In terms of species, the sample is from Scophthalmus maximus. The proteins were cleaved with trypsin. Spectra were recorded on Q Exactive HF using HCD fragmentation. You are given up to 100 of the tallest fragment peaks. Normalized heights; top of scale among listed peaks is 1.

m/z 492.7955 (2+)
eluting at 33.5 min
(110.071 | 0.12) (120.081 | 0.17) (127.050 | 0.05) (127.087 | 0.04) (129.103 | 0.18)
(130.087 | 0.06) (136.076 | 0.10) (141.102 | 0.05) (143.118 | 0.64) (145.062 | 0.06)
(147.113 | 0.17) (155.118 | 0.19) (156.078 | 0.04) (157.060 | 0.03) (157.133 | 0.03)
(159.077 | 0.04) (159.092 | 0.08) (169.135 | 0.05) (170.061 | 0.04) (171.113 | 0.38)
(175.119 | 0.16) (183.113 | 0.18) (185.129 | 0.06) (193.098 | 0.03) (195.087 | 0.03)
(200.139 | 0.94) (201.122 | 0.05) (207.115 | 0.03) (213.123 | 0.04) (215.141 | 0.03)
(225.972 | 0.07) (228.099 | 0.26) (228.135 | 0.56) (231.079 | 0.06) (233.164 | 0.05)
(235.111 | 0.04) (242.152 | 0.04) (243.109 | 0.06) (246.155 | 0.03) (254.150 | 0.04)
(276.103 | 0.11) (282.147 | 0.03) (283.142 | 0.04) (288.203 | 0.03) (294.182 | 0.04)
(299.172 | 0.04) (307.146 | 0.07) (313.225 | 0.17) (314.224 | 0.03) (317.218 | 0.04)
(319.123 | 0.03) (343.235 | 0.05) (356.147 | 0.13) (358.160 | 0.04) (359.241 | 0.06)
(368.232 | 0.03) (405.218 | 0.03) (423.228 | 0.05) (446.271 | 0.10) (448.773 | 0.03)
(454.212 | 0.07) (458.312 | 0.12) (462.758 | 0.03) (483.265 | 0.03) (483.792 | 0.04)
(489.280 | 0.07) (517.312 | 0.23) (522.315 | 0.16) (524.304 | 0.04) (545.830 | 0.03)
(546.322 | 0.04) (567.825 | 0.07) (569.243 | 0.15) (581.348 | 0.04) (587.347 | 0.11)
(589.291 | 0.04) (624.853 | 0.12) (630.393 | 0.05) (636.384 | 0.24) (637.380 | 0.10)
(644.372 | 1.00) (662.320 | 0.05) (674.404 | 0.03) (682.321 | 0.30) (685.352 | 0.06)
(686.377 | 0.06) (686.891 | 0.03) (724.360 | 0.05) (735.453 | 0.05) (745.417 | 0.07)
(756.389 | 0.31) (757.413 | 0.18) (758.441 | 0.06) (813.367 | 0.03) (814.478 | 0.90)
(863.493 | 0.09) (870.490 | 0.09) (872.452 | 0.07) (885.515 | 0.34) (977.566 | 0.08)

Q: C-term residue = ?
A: The residue is arginine (R).

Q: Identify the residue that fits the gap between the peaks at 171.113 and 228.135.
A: With a residue mass of 57.021, glycine (G) matches the gap of 57.022.

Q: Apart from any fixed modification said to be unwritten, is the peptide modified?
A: No reportable modification.

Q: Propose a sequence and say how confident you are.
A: VAGIGEVLAR [secure, 99%]

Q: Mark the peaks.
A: 143.118 a2, 157.133 internal LA-28, 171.113 b2, 175.119 y1, 185.129 internal LA, 200.139 a3, 228.135 b3, 242.152 internal AGI, 246.155 y2, 294.182 y5^2, 299.172 internal AGIG, 359.241 y3, 458.312 y4, 483.792 p-18^2, 587.347 y5, 644.372 y6, 814.478 y8, 885.515 y9

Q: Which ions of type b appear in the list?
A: b2 and b3.